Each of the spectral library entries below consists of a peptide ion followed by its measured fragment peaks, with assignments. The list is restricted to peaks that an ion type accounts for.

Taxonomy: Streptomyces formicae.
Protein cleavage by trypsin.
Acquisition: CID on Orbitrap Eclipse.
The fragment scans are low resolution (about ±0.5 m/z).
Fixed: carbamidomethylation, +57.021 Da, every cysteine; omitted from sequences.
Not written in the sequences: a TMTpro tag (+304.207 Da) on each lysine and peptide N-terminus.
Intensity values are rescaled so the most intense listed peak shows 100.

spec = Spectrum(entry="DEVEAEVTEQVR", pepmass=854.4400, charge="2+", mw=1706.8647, peaks={402.2: (12, "y3"), 420.2: (28, "b1"), 521.2: (5, "a2"), 549.3: (31, "b2"), 615.3: (7, "y5-17"), 632.4: (9, "y5"), 648.3: (21, "b3"), 731.5: (19, "y6"), 749.3: (10, "a4"), 777.4: (40, "b4"), 845.4: (24, "parent-18(2+)"), 931.4: (38, "y8"), 977.5: (44, "b6"), 1060.6: (29, "y9"), 1076.5: (32, "b7"), 1159.6: (56, "y10"), 1160.5: (7, "y10 M+1"), 1177.6: (5, "b8"), 1270.6: (9, "y11-18"), 1288.7: (100, "y11"), 1289.5: (15, "y11 M+1"), 1306.6: (19, "b9"), 1533.7: (21, "b11"), 1534.8: (6, "b11 M+1")})
Assignment confidence: 99%

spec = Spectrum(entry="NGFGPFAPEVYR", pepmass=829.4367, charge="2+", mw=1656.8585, peaks={321.1: (5, "y2-17"), 338.2: (4, "y2"), 419.2: (26, "b1"), 437.2: (22, "y3"), 476.2: (14, "b2"), 595.4: (21, "a3"), 623.4: (50, "b3"), 646.2: (16, "y5-17"), 663.3: (60, "y5"), 664.1: (8, "y5 M+1"), 680.4: (39, "b4"), 717.4: (5, "y6-17"), 734.2: (12, "y6"), 759.5: (6, "b5-18"), 820.9: (89, "parent-18(2+)"), 881.4: (4, "y7"), 907.5: (4, "b6-17"), 924.5: (22, "b6"), 967.5: (11, "a7"), 978.5: (50, "y8"), 979.4: (9, "y8 M+1"), 995.6: (100, "b7"), 996.5: (9, "b7 M+1"), 1035.5: (81, "y9"), 1036.5: (14, "y9 M+1"), 1182.6: (17, "y10"), 1183.5: (4, "y10 M+1"), 1221.6: (32, "b9"), 1239.6: (49, "y11"), 1240.6: (11, "y11 M+1"), 1320.6: (17, "b10"), 1483.7: (26, "b11"), 1484.7: (20, "b11 M+1")})
Assignment confidence: 99%

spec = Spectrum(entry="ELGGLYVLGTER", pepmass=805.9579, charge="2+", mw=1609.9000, peaks={406.3: (9, "a1"), 434.2: (65, "b1"), 462.2: (12, "y4"), 547.3: (25, "b2"), 558.2: (10, "y5-17"), 575.3: (21, "y5"), 604.3: (10, "b3"), 661.4: (9, "b4"), 674.3: (7, "y6"), 774.4: (39, "b5"), 796.9: (57, "parent-18(2+)"), 837.4: (19, "y7"), 937.5: (28, "b6"), 1007.5: (23, "y9"), 1008.5: (9, "y9 M+1"), 1036.6: (48, "b7"), 1037.6: (10, "b7 M+1"), 1047.5: (5, "y10-17"), 1064.5: (61, "y10"), 1065.5: (12, "y10 M+1"), 1131.6: (5, "b8-18"), 1149.7: (46, "b8"), 1150.5: (9, "b8 M+1"), 1177.7: (100, "y11"), 1178.7: (21, "y11 M+1"), 1206.6: (14, "b9"), 1436.8: (31, "b11"), 1437.7: (11, "b11 M+1")})
Assignment confidence: 99%

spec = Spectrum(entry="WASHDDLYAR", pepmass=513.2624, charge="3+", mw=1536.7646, peaks={175.1: (4, "y1"), 246.1: (4, "y2"), 392.3: (5, "y3-17"), 393.7: (42, "b4(2+)"), 409.3: (19, "y3"), 442.2: (8, "b5-18(2+)"), 445.2: (61, "y7(2+)"), 451.3: (72, "b5(2+)"), 479.8: (11, "y8-18(2+)"), 488.9: (72, "y8(2+)"), 491.2: (8, "b1"), 507.4: (100, "parent-18(3+)"), 522.3: (28, "y4"), 523.3: (6, "y4 M+1"), 562.4: (32, "b2"), 563.2: (5, "b2 M+1"), 565.3: (29, "b7(2+)"), 631.4: (14, "b3-18"), 637.4: (53, "y5"), 638.3: (11, "y5 M+1"), 649.4: (67, "b3"), 650.2: (10, "b3 M+1"), 682.4: (16, "b9(2+)"), 734.4: (4, "y6-18"), 752.4: (86, "y6"), 753.4: (34, "y6 M+1"), 889.4: (10, "y7"), 890.3: (4, "y7 M+1"), 976.4: (5, "y8"), 1047.5: (4, "y9")})
Assignment confidence: 99%